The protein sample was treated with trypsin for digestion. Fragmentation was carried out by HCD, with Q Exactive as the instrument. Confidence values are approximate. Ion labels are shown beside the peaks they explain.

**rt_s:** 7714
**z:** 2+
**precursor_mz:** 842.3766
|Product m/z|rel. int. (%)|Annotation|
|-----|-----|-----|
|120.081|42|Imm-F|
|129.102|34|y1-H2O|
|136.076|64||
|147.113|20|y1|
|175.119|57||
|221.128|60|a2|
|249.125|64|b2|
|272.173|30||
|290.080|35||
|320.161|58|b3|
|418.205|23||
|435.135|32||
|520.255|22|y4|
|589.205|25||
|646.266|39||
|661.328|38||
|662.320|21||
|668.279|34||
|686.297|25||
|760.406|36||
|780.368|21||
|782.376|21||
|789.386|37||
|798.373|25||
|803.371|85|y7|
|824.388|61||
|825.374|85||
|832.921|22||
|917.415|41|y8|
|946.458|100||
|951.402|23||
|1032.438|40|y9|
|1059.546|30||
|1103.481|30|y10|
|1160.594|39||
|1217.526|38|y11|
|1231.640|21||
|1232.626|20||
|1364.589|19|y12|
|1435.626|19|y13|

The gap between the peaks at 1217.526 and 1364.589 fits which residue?
gap=147.063; residue=phenylalanine (F); residue mass=147.068

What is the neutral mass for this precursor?
That works out to 1682.739 Da: (m/z − 1.00728) × 2.

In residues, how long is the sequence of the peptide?
Length: 15 residues.

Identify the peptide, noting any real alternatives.
TFAFNADNPGEMNQK - 0.99

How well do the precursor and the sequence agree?
Calculated m/z 842.3752 implies an error of +1.6 ppm.

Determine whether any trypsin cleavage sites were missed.
No missed sites.

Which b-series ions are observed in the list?
b2 and b3.